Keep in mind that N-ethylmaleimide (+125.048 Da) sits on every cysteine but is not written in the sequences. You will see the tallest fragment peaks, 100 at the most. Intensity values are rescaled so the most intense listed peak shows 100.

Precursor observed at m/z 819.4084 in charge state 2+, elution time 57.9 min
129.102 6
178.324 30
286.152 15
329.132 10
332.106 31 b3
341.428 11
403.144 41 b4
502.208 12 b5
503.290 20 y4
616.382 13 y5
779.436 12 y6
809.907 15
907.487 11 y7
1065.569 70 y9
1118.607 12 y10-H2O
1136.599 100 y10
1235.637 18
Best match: TDDAVAGTQYITNLR
How sure: 99%
Modified residues: none
Molecular formula: C69H112N20O26
Theoretical neutral mass: 1636.8057 Da
Matched intensity: 76%
Backbone bonds with an ion: 8 of 14
Protein: RHTO0S07e05930g1_1 (RHTO0S_07e05930g, A0A061B7T9)
Organism: Rhodotorula toruloides
Measured neutral mass: 1636.802 Da
Stretches of unproven order: T1-D3, G7-T8, T12-R15

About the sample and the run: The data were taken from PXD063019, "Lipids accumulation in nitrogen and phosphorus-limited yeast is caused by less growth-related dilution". The study's record names Yarrowia lipolytica and Rhodotorula toruloides. Experimental condition: strain: IFO0880; material: cells; method: label-free data-dependent acquisition, Orbitrap Fusion Lumos. The digesting enzyme was trypsin. Fragmentation type: HCD.